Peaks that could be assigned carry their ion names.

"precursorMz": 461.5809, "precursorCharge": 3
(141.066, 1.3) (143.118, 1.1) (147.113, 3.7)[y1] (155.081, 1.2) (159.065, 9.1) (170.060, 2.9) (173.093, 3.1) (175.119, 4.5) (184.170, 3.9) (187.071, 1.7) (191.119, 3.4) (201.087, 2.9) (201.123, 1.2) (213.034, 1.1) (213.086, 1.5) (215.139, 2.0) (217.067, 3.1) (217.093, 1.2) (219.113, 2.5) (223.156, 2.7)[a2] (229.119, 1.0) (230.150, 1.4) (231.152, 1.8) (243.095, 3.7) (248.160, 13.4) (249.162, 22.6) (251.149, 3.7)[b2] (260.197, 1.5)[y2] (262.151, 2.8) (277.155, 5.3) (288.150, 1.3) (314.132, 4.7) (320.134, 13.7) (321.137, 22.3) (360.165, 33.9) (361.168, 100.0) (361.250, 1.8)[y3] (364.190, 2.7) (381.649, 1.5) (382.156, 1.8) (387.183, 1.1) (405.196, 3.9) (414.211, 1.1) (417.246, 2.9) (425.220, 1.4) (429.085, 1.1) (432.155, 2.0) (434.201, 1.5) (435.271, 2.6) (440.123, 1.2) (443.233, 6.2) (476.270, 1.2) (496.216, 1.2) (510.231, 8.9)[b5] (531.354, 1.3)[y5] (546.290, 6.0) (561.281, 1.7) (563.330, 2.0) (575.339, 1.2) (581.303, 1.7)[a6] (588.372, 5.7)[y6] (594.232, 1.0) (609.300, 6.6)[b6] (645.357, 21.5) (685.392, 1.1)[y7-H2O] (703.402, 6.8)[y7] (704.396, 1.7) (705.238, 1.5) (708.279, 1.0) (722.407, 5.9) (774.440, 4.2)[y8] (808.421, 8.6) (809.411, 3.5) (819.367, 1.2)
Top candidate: HISDGVADGGLTLK
Match probability: 0.90
Formula: C59H99N17O21; Precursor error: +0.5 ppm; Bonds covered: 9 of 13; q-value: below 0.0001; Source protein: Mitochondrial Rho GTPase 1 (RHOT1, Q2HJF8); Organism: Bos taurus; Neutral mass: 1381.721 Da

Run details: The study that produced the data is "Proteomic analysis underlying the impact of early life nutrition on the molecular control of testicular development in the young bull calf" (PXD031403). The sample under study is from Bos taurus. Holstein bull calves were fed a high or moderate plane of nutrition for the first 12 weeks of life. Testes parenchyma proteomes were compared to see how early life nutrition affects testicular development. Sample conditions: material: testes parenchyma. Peptides were generated by digestion with trypsin. Tandem mass spectra were obtained on Q Exactive by means of HCD fragmentation.